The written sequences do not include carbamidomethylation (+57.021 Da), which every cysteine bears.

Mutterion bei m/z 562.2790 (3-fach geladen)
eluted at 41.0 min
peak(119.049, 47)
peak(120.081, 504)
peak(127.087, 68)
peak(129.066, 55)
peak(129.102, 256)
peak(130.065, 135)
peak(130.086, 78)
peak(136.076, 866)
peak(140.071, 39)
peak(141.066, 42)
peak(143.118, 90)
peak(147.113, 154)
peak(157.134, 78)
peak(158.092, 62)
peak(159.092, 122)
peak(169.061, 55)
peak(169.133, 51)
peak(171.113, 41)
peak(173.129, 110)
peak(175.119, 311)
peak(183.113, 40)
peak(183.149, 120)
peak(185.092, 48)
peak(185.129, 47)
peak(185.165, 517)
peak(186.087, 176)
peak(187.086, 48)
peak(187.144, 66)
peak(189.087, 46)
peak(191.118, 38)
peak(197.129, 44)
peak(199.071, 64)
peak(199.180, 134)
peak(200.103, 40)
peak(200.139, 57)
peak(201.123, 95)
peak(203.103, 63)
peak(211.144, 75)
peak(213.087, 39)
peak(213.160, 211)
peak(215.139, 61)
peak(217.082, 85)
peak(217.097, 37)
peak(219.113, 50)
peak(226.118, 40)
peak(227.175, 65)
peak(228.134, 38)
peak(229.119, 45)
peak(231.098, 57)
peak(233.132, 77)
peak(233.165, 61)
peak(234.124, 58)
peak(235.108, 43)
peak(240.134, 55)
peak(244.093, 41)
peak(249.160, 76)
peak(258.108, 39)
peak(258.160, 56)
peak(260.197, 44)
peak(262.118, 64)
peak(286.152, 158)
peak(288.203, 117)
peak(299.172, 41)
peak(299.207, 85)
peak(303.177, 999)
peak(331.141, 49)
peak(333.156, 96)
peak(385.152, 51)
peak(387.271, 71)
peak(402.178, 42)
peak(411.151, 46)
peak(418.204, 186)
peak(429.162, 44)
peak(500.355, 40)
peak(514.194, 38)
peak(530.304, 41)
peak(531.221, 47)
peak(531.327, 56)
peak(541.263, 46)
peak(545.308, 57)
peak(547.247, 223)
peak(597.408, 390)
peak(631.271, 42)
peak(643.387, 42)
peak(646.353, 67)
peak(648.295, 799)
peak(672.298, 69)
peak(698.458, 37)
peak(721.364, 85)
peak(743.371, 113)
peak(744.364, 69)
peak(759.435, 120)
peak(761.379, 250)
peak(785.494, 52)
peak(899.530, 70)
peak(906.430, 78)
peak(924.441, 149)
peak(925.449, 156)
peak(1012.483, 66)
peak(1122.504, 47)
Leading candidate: VIANFSEYLTEDQR (prob. 99%)
Elemental formula: C74H113N19O26; Monoisotopic mass: 1683.8104 Da; Precursor error: +2.8 ppm; Matched intensity: 61%; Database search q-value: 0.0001; Protein: Isocitrate dehydrogenase [NADP] (icd, B6EIM0); Protein's organism: Aliivibrio salmonicida; Measured neutral mass: 1683.815 Da; Order not fixed by the main ion series: V1-I2, A3-F5, S6-E7
Assignments:
ion	m/z
y1	175.119
y2	303.177
y3	418.204
y4	547.247
y5	648.295
b2	213.160
b5	545.308
b7	761.379
b8	924.441
y1-NH3	158.092
y2-NH3	286.152
y5-NH3	631.271
y9-H2O	1122.504
b7-H2O	743.371
b8-H2O	906.430
a2	185.165
internal IA-CO	157.134
internal IA	185.129
internal AN	186.087
internal LT-CO	187.144
internal SE-CO	189.087
internal LT-H2O	197.129
internal SE-H2O	199.071
internal TE-CO	203.103
internal TE-H2O	213.087
internal LT	215.139
internal SE	217.082
internal FS-H2O	217.097
internal TE	231.098
internal NF-CO	234.124
internal FS	235.108
internal DQ	244.093
internal NF	262.118
internal IAN	299.172
internal ANF	333.156
imm F	120.081
imm Y	136.076
b8 13C	925.449

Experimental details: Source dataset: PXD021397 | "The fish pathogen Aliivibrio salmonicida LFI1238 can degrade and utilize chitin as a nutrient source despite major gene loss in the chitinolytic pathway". The specimen is from Aliivibrio salmonicida LFI1238. Cultures in minimal medium with 1% beta-chitin harvested at mid-exponential phase; supernatant, pellet and chitin-bound fractions; BugBuster lysis, TCA precipitation, short SDS-gel cleanup, in-gel trypsin digestion, C18 ZipTip; label-free LC-MS/MS on Q Exactive. Conditions of this sample: strain: LFI1238; medium: minimal medium with 1% beta-chitin as sole carbon source; time: mid-exponential phase. Digestion protease: trypsin. Spectra from Q Exactive, fragmentation method HCD.